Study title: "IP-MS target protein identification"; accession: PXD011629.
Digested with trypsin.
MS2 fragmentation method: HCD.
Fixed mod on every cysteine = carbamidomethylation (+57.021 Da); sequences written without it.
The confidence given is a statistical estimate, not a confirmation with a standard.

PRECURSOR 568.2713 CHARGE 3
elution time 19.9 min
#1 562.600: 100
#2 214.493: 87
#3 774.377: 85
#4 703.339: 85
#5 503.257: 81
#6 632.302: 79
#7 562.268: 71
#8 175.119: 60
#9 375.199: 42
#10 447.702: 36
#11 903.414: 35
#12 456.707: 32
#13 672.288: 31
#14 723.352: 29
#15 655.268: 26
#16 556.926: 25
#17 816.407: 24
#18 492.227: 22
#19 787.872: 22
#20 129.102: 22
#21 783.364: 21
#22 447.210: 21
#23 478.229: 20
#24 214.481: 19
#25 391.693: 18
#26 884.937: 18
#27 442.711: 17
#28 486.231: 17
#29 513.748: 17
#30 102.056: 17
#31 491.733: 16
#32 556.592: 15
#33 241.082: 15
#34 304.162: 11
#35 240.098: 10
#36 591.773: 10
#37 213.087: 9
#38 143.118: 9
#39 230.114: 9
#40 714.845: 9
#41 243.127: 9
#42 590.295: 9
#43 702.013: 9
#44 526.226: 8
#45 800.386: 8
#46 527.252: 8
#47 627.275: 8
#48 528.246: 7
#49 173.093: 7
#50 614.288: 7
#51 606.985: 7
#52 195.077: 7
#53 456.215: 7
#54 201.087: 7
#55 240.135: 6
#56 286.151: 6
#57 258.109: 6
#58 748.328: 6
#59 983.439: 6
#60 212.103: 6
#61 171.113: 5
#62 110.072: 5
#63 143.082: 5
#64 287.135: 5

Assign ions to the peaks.
imm(E) 102.056; AA internal 143.082; EA-CO internal 173.093; y1 175.119; EA internal 201.087; a2 230.114; b2-H2O 240.098; b2-NH3 241.082; y4-H2O++ 243.127; b2 258.109; y2-H2O 286.151; y2-NH3 287.135; y2 304.162; y3 375.199; b6-H2O++ 391.693; b7-H2O++ 456.215; b7-NH3++ 456.707; y4-NH3 486.231; b8-H2O++ 491.733; b8-NH3++ 492.227; y4 503.257; b4-NH3 526.226; b9-H2O++ 527.252; precursor-H2O+++ 562.268; precursor-NH3+++ 562.600; b10-H2O++ 591.773; y5-H2O 614.288; y5 632.302; b5-NH3 655.268; b5 672.288; y6 703.339; y12-NH3++ 714.845; y12++ 723.352; y7 774.377; b6-NH3 783.364; y13++ 787.872; b6 800.386; y8 903.414; b8-NH3 983.439

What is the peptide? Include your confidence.
* QEEREKEAAEQAER	99%

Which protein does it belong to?
SWI/SNF-related matrix-associated actin-dependent regulator of chromatin subfamily E member 1 (SMARCE1, Q969G3, Homo sapiens), residues 300 to 313.